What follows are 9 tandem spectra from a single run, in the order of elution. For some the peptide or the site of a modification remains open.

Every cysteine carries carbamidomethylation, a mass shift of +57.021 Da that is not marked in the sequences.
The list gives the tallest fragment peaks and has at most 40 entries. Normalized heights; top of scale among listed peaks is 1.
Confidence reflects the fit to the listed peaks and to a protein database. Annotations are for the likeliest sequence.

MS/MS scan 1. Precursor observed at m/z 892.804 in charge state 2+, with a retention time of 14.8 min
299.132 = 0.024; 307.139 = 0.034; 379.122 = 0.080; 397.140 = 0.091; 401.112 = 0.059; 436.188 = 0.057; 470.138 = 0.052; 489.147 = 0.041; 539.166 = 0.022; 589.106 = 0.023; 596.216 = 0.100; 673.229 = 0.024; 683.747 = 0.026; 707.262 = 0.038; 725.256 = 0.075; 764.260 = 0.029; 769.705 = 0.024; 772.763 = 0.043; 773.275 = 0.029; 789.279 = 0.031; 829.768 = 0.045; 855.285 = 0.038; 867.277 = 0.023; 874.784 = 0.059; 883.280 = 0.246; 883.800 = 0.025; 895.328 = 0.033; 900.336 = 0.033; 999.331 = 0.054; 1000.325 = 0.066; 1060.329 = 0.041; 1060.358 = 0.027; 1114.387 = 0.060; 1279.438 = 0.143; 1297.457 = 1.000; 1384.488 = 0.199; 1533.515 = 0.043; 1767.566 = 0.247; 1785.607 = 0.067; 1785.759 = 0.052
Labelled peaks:
- 307.14: y2
- 436.19: y3
- 596.22: y4
- 725.26: y5
- 999.33: y7
- 1297.46: y10
- 1384.49: y11
- 772.76: y12(2+)
- 401.11: b3
- 867.28: y6-18
- 1279.44: y10-18
- 683.75: y11-18(2+)
- 470.14: b4-18
- 883.28: b8-17
- 883.80: precursor-18(2+)
- 299.13: PSN internal
Rank 1: [Gln->pyro-Glu]-QECSPSNNCECECK
Match confidence: 99%
Other contenders: none in contention

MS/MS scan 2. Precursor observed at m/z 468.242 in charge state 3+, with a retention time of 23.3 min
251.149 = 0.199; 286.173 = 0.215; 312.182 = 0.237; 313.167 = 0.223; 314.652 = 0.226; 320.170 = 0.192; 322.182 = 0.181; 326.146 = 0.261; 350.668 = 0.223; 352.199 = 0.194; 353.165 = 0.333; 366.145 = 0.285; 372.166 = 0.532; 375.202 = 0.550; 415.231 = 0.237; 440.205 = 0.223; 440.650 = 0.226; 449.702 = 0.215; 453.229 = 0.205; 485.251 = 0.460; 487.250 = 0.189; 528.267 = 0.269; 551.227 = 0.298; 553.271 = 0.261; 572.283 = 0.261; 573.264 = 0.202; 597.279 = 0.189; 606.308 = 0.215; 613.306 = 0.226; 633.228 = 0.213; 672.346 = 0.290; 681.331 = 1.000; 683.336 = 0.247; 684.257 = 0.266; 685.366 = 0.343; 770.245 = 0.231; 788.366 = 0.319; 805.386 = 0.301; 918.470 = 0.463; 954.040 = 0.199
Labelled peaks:
- 375.20: y3
- 805.39: y7
- 918.47: y8
- 528.27: y9(2+)
- 485.25: b4
- 685.37: b6
- 572.28: y5-18
- 573.26: y5-17
- 788.37: y7-17
- 372.17: YAH internal
Rank 1: LYAHLSQSQPMK
Match confidence: 90%
Other contenders: none in contention

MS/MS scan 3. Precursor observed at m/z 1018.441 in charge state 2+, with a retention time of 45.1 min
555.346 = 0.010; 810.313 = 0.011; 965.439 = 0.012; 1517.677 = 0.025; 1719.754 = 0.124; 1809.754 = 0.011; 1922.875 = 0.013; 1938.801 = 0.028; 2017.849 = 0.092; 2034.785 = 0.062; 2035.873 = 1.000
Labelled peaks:
- 810.31: y6
- 1719.75: y14
- 2035.87: precursor
Rank 1: CGVPPYLSNTHLSDCCR
Match confidence: 60%
Other contenders: none in contention

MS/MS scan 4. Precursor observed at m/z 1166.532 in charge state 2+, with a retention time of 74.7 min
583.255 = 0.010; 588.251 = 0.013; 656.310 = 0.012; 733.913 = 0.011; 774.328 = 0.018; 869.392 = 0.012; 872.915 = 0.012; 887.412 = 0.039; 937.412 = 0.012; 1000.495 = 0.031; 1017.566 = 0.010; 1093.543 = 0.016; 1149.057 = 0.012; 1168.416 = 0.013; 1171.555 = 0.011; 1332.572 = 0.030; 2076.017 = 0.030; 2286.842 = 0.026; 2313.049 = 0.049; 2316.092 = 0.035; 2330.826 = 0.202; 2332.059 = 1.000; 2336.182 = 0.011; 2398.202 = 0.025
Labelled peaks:
- 1332.57: y12
- 872.92: y15(2+)
- 588.25: b5
- 774.33: b6
- 887.41: b7
- 1000.50: b8
- 869.39: b7-18
- 2332.06: precursor
Rank 1: EETLDWILPSDYDHAEAEAK
Match confidence: 60%
Other contenders: none in contention

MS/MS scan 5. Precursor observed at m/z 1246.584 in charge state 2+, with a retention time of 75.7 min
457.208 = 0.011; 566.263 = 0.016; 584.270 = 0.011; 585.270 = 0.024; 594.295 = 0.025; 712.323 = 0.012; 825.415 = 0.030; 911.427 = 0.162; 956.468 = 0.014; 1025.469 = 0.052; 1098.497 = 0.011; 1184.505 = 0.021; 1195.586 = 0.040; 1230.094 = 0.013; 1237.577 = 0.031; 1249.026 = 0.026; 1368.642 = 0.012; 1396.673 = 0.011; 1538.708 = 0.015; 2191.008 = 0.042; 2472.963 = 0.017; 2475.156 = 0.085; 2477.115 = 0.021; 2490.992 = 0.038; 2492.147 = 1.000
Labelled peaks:
- 594.30: y5
- 911.43: y8
- 1025.47: y9
- 1195.59: y11
- 1538.71: y14
- 584.27: b5
- 712.32: b6
- 825.42: b7
- 1184.51: b10
- 1396.67: b12
- 566.26: b5-18
- 1237.58: precursor-18(2+)
- 2492.15: precursor
Rank 1: GTYYVQLEDDIVANPGYSQTMK
Match confidence: 90%
Other contenders: none in contention

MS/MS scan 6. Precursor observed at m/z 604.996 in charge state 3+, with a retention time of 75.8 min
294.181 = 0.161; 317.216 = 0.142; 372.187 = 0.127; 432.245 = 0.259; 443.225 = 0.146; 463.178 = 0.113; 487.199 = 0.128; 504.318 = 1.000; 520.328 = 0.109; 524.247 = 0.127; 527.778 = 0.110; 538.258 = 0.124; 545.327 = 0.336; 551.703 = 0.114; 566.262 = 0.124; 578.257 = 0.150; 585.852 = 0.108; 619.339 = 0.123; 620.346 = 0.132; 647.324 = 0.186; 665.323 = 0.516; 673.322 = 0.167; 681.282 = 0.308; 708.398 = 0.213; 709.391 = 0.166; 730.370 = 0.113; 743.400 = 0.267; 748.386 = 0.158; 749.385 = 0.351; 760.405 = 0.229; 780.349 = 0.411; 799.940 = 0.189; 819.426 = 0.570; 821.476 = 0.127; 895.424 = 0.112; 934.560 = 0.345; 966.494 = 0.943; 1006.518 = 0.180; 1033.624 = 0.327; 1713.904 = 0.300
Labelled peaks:
- 317.22: y3
- 432.25: y4
- 545.33: y5
- 708.40: y6
- 821.48: y7
- 934.56: y8
- 1033.62: y9
- 585.85: y10(2+)
- 743.40: y13(2+)
- 799.94: y14(2+)
- 1713.90: y15
- 780.35: b7
- 487.20: DLEE internal
Rank 1: VDLEEGHVIIYLDGLK
Match confidence: 50%
Other contenders: VDLEEGHVIIYIDGLK, probability 50%
Probably co-isolated: ELFAEDPLFK/2 at m/z 604.81, with y2 294.18, y4 504.32, y5 619.34, y6 748.39, y7 819.43, y8 966.49

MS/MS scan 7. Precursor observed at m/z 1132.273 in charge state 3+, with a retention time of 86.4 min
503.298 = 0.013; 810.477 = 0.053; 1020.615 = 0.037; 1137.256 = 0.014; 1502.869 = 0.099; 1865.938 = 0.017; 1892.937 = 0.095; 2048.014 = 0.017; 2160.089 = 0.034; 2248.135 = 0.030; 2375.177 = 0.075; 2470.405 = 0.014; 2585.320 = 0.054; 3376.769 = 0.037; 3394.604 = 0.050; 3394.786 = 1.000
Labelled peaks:
- 503.30: y4
- 810.48: y7
- 1020.62: y9
- 1502.87: y15
- 1892.94: b18
- 2160.09: b21
- 2375.18: b24
- 2585.32: b26
- 3394.79: precursor
Rank 1: HYAHPIAMDSLLTSQGGLPGISGAPLPPIQTVR
Match confidence: 60%
Other contenders: none in contention

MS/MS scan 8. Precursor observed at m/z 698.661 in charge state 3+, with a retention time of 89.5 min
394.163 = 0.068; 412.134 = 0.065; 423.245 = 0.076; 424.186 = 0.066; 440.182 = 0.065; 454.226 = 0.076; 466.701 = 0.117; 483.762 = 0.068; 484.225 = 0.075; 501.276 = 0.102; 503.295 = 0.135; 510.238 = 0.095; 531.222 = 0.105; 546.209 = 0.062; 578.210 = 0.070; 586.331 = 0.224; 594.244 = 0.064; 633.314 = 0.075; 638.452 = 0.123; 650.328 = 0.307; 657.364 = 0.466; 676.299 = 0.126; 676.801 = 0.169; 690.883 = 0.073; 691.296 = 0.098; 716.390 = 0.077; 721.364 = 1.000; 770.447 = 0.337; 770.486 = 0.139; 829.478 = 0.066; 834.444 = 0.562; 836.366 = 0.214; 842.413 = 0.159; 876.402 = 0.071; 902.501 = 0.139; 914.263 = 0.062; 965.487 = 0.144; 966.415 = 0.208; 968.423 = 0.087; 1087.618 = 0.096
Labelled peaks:
- 503.30: y4
- 650.33: y5
- 721.36: y6
- 834.44: y7
- 965.49: y8
- 966.42: b8
- 586.33: y5-64
- 657.36: y6-64
- 770.45: y7-64
Rank 1: FQDFLGEEYMIAM[Oxidation]QSLR
Match confidence: 90%
Other contenders: none in contention

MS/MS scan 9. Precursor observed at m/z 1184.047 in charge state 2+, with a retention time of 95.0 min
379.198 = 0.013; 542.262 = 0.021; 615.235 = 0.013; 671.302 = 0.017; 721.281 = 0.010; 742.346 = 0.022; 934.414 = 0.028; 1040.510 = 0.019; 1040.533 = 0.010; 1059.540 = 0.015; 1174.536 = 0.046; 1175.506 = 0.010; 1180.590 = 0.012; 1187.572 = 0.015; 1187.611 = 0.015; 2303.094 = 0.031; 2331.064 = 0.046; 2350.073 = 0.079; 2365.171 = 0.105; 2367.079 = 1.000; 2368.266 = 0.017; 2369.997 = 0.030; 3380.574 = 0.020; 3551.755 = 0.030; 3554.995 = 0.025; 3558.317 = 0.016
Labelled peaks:
- 379.20: y3
- 542.26: y4
- 671.30: y5
- 742.35: y6
- 1040.51: y9
- 1187.57: y10
- 934.41: b10
- 615.24: b7-18
- 2367.08: precursor
Rank 1: GGDSSTQSTIM[Oxidation]VFQAVAEYMTK
Match confidence: 90%
Other contenders: none in contention

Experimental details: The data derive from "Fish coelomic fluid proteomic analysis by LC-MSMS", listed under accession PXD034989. Proteolytic enzyme: trypsin. Instrument used: timsTOF Pro.